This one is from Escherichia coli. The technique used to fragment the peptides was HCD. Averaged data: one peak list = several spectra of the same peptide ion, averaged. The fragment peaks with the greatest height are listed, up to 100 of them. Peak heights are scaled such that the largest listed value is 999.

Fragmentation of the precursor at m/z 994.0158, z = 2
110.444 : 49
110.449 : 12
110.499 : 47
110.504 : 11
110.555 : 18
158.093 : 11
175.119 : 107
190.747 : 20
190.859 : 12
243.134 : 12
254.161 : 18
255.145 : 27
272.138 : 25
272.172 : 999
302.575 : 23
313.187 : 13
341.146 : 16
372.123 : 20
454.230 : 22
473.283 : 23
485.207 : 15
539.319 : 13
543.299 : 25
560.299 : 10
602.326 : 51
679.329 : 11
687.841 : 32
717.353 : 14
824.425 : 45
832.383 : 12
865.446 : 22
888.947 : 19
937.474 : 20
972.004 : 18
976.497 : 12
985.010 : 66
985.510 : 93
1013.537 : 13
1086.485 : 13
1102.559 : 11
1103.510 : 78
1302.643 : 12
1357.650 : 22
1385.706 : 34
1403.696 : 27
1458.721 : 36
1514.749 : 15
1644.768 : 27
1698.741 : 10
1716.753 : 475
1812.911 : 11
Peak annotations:
175.119  y1 +R
473.283  y5
602.326  y6 +E
717.353  y7 +D
560.299  y10²⁺ +FVR
824.425  y15²⁺
888.947  y16²⁺ +E
937.474  y17²⁺ +P
454.230  b4
1385.706  b12
1514.749  b13 +E
1812.911  b17
158.093  y1-NH3
1102.559  y10-NH3
1302.643  y12-NH3
1403.696  y13-NH3
985.010  prec-H2O²⁺
985.510  prec-NH3²⁺
341.146  int(PEN)
Likeliest peptide: LPENITAEFVRDEVAAGR, 99%
Modified residues: none; Molecular formula: C86H139N25O29; Intensity explained: 22%; Backbone bonds with an ion: 9 of 17; Protein: Phosphomethylpyrimidine synthase (thiC, P30136)